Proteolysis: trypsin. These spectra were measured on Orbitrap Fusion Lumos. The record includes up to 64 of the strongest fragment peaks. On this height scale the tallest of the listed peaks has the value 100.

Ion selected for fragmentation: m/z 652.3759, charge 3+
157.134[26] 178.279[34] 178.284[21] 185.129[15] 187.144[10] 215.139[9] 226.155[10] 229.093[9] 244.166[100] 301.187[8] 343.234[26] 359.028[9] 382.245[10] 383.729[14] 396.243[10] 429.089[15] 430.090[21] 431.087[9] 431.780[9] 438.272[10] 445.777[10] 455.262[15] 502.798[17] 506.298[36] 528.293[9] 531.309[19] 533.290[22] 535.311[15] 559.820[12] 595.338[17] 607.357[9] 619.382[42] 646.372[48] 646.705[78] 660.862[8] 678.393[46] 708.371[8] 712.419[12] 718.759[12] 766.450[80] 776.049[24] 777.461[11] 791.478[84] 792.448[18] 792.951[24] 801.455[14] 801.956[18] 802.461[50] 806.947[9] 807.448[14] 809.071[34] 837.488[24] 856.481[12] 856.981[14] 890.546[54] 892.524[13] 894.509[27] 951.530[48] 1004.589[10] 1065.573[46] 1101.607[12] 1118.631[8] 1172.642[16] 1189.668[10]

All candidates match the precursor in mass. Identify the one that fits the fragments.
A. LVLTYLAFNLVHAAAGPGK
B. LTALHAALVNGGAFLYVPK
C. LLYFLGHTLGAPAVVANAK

B fits best. Tally of matched b and y ions: 3 for A, 27 for B and 1 for C.

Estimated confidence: confident
Explained peaks:
int. AL-CO	157.134
int. AL	185.129
a2	187.144
b2	215.139
y2-H2O	226.155
int. NGG	229.093
y2	244.166
y3	343.234
y6++	383.729
b8++	396.243
b9++	445.777
b10++	502.798
y4	506.298
b11++	531.309
y10++	533.290
b12++	559.820
b13++	595.338
b6	607.357
y5	619.382
p-H2O+++	646.372
p-NH3+++	646.705
b7	678.393
y6	766.450
b8	791.478
b16++	806.947
b16++ isotope	807.448
y7	837.488
b17++	856.481
b17++ isotope	856.981
b9	890.546
y8	894.509
y9	951.530
b10	1004.589
y10	1065.573
b12-NH3	1101.607
b12	1118.631
b13-NH3	1172.642
b13	1189.668